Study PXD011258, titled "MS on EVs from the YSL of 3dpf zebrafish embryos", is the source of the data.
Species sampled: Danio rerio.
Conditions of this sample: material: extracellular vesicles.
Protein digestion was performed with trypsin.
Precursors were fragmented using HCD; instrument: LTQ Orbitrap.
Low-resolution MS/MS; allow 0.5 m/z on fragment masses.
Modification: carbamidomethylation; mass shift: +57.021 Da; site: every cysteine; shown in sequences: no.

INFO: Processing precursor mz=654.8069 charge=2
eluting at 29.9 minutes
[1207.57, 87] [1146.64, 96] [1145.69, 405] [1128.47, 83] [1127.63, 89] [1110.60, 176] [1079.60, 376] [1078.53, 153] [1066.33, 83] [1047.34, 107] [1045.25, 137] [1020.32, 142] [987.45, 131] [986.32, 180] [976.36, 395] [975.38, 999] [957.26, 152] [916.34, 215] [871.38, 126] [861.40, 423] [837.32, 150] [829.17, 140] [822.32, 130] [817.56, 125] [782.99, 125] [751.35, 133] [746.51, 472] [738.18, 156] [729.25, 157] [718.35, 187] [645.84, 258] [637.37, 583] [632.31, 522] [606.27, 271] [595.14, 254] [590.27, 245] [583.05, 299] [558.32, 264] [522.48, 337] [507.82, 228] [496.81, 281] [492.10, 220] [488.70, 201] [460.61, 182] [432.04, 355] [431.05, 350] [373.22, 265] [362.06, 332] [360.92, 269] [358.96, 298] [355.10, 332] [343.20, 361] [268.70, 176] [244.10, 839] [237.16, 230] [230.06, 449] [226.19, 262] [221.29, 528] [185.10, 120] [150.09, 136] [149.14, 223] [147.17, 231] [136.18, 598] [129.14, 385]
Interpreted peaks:
mz,ion
147.17,y1 +K
244.10,y2 +P
373.22,y3 +E
632.31,y6 +GTT
746.51,y7 +N
861.40,y8 +D
975.38,y9 +N
1145.69,y11 +GI
221.29,b2 +YG
129.14,y1-H2O
226.19,y2-H2O
558.32,y5-NH3
729.25,y7-NH3
1127.63,y11-H2O
1047.34,b10-H2O
431.05,b4-NH3 or y8^2
645.84,precursor-H2O^2
976.36,y9+i
1146.64,y11+i
Top candidate: YGINDNGTTEPK
Certainty: high, 99%
Modified residues: none
Formula: C55H85N15O22
Bonds covered: 9 of 11
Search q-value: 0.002
Source protein: DNA-directed RNA polymerase subunit (polr3a, A0A8M9PWI3)
Species: Danio rerio
Measured neutral mass: 1307.599 Da